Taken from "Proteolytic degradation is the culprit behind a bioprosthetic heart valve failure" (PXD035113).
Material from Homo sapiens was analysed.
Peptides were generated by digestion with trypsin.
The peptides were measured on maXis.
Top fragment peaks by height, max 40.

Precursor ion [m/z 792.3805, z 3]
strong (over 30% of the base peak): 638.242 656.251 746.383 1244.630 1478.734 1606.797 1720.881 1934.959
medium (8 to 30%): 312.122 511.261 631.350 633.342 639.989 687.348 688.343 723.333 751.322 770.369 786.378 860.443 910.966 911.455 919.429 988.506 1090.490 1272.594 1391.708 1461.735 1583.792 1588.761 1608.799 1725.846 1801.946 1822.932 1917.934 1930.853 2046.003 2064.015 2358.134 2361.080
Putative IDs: {"[Glu->pyro-Glu]-EEAENTLQSFRQDVDNASLAR": "likely"}
Observed mass: 2374.120 Da
Fragment matches:
312.122: b(3)+
631.350: y(6)+
638.242: b(6)-H2O+
656.251: b(6)+
687.348: y(12)-H2O++
746.383: y(7)+
751.322: b(7)-H2O+
786.378: precursor-H2O+++
860.443: y(15)++
910.966: y(16)++
1244.630: y(11)+
1391.708: y(12)+
1461.735: y(13)-NH3+
1478.734: y(13)+
1588.761: y(14)-H2O+
1606.797: y(14)+
1917.934: y(17)-NH3+
1934.959: y(17)+
2046.003: y(18)-H2O+
2064.015: y(18)+